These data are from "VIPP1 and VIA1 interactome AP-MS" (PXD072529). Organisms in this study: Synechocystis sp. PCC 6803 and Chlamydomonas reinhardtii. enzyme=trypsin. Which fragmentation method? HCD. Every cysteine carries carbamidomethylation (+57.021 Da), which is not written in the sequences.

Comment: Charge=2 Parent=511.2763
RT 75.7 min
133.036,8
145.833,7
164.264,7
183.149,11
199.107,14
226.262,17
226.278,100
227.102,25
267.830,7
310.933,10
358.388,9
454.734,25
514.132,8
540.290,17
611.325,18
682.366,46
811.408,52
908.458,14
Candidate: LPEAAFFAR
Match confidence: 99%
Chemical formula: C49H72N12O12
Precursor error: -1.2 ppm
Share of listed intensity explained: 56%
Cleavages seen: 5 of 8
Source protein: Coatomer subunit beta' (CHLRE_02g118500v5, A8JGS8)
Location: 751-759
Observed mass: 1020.538 Da
Residues the ladder does not order: F6-R9
Annotation: a2 at 183.15 | internal PE-CO at 199.11 | internal PE at 227.10 | y8^2+ at 454.73 | y4 at 540.29 | y5 at 611.33 | y6 at 682.37 | y7 at 811.41 | y8 at 908.46